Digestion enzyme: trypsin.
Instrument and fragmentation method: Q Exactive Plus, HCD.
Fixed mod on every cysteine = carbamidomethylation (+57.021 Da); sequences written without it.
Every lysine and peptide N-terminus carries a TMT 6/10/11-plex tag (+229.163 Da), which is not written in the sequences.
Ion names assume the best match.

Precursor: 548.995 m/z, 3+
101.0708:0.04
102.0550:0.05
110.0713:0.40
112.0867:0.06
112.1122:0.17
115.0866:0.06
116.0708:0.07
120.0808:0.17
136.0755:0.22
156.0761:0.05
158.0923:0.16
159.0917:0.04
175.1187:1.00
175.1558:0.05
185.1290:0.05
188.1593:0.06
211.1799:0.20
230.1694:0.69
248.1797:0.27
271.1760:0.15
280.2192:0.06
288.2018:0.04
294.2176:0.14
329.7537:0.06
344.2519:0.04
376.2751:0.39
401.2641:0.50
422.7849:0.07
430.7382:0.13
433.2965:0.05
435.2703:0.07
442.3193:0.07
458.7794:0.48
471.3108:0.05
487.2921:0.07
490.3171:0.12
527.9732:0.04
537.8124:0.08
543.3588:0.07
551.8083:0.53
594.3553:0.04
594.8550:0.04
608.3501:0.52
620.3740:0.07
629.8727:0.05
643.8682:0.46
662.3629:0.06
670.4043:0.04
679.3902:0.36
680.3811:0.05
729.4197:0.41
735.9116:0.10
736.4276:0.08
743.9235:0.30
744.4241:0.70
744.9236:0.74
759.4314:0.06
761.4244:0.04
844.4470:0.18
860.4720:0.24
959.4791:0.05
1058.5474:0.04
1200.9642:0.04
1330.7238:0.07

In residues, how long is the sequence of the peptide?
It contains 11 residues.

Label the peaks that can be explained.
{"y1": 175.1187, "y2": 288.2018, "y5": 543.3588, "y7": 729.4197, "y8": 844.4470, "y9": 959.4791, "y10": 1058.5474, "b1(2+)": 294.2176, "b3(2+)": 401.2641, "b4(2+)": 458.7794, "b5(2+)": 487.2921, "b6(2+)": 551.8083, "b7(2+)": 608.3501, "b8(2+)": 643.8682, "b9(2+)": 679.3902, "y1-NH3": 158.0923, "y2-NH3": 271.1760, "LA internal": 185.1290, "Imm-E": 102.0550, "Imm-R-NH3": 112.0867, "cleaved tag": 230.1694}

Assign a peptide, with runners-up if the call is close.
KVDDGELAALR (99%)

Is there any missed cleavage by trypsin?
1 in total, after K1.

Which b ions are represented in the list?
b1, b3, b4, b5, b6, b7, b8 and b9.